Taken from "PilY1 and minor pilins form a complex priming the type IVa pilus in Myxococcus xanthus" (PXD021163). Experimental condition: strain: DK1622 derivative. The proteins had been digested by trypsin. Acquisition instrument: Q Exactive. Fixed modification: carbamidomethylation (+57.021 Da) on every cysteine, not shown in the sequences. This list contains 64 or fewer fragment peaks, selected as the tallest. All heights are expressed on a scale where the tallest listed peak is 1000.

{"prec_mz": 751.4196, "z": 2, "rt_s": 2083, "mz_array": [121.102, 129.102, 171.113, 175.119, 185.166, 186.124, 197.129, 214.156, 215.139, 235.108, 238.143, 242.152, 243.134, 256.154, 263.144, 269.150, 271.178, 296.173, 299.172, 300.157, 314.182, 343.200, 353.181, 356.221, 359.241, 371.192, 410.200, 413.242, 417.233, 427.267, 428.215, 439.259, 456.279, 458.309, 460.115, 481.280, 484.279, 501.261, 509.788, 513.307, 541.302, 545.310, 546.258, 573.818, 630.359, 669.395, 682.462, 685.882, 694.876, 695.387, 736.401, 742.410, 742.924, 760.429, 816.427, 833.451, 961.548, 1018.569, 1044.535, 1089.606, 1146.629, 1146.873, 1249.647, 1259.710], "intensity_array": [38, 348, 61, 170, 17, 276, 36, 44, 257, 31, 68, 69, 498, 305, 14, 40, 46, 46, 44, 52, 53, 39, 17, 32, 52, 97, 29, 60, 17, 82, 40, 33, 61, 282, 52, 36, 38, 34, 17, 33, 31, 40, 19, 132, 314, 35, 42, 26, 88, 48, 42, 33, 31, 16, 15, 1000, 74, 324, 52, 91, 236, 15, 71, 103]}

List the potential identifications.
LELGAGKPYDVAIR (99%)

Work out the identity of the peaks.
171.113 internal LG, 175.119 y1, 186.124 internal GK, 215.139 a2, 242.152 internal LGA, 243.134 b2, 271.178 y2-17, 299.172 internal LGAG, 300.157 internal ELG, 314.182 internal GAGK, 356.221 b3, 359.241 y3, 371.192 internal ELGA, 413.242 b4, 417.233 y7^2+, 456.279 a5, 458.309 y4, 481.280 y8^2+, 484.279 b5, 509.788 y9^2+, 513.307 a6, 541.302 b6, 545.310 y10^2+, 546.258 internal PYDVA, 573.818 y11^2+, 630.359 y12^2+, 669.395 b7, 685.882 y13-18^2+, 694.876 y13^2+, 736.401 y6, 742.410 precursor-18^2+, 816.427 y7-17, 833.451 y7, 961.548 y8, 1018.569 y9, 1044.535 b10, 1089.606 y10, 1146.629 y11, 1259.710 y12

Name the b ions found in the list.
b2, b3, b4, b5, b6, b7 and b10.

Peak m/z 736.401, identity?
Ion y6 is the peak at m/z 736.401: the last 6 residues (YDVAIR), charge 1+.

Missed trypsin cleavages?
There are none.

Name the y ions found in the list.
y1, y3, y4, y6, y7, y8, y9, y10, y11, y12 and y13.